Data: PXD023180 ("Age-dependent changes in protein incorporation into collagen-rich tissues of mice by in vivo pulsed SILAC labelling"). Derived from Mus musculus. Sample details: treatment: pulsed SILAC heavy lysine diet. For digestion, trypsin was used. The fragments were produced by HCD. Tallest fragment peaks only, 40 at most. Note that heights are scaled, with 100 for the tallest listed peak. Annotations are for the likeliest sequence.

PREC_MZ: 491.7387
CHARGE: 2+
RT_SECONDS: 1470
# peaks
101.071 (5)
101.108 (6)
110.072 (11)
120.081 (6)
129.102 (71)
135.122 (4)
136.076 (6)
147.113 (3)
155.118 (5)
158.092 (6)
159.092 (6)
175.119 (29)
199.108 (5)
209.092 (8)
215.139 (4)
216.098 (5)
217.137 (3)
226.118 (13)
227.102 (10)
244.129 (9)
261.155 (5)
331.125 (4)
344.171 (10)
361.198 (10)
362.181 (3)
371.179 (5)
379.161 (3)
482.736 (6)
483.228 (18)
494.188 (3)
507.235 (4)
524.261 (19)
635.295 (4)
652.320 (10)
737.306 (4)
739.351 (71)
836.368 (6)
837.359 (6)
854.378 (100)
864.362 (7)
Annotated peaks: 175.12 = y1 +R; 361.20 = y2 +W; 524.26 = y3 +Y; 652.32 = y4 +Q; 739.35 = y5 +S; 854.38 = y6 +D; 244.13 = b2 +KD; 158.09 = y1-NH3; 344.17 = y2-NH3; 507.24 = y3-NH3; 635.30 = y4-NH3; 836.37 = y6-H2O; 837.36 = y6-NH3; 226.12 = b2-H2O; 227.10 = b2-NH3; 101.11 = a1; 482.74 = precursor-H2O^2; 483.23 = precursor-NH3^2; 216.10 = int. SQ; 331.13 = int. DSQ; 379.16 = int. SQY; 494.19 = int. DSQY; 101.07 = imm(Q); 136.08 = imm(Y); 159.09 = imm(W)
Likeliest peptide: KDSQYWR
Certainty: 99%
Modified residues: none
Elemental formula: C44H63N13O13
Calculated mass: 981.4668 Da
Precursor mass error: -4.0 ppm
Intensity explained: 72%
Protein: Proteoglycan 4 (Prg4, Q9JM99)
Residues: 861-867
Species: Mus musculus
Neutral mass: 981.463 Da
Peptide ends: one end was not made by the enzyme